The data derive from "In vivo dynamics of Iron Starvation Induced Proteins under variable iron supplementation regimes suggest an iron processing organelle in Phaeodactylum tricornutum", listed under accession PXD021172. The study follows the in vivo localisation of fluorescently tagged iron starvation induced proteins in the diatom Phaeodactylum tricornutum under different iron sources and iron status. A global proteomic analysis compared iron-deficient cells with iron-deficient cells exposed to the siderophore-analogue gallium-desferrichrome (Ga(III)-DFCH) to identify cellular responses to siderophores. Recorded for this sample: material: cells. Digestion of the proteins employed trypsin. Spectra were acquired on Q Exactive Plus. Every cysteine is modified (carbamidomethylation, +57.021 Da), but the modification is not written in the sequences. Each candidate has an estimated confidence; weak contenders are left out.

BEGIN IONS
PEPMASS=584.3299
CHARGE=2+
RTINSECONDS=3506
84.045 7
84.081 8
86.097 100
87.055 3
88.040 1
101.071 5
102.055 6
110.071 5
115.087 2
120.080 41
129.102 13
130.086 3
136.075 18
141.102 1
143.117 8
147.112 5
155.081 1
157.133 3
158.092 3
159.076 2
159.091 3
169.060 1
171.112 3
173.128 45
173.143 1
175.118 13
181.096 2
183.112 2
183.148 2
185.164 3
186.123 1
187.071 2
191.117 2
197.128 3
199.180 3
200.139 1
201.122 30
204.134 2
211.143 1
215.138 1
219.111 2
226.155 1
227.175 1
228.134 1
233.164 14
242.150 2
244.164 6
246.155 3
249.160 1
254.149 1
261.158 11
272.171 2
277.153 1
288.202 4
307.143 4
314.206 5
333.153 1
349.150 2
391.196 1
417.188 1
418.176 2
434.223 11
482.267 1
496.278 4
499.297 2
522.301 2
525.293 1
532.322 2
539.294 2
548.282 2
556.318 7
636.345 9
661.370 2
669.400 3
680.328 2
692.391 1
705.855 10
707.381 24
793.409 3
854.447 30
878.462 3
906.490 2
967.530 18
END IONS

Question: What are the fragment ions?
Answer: y1 +R 175.118, y2 +A 246.155, y4 +YL 522.301, y5 +N 636.345, y6 +A 707.381, y7 +F 854.447, y8 +I 967.530, b2 +SI 201.122, b3 +I 314.206, y1-NH3 158.092, b2-H2O 183.112, a2 173.128, int(FA-CO) 191.117, int(II-CO) 199.180, int(FA) 219.111, int(II) 227.175, int(IF-CO) 233.164, int(YL-CO) 249.160, int(IF) 261.158, int(YL) 277.153, int(FAN) 333.153, int(ANY) 349.150, int(NYL) 391.196, immonium L/I 86.097, immonium N 87.055, immonium F 120.080, immonium Y 136.075

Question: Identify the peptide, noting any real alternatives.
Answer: SIIFANYLAR
How sure: 0.99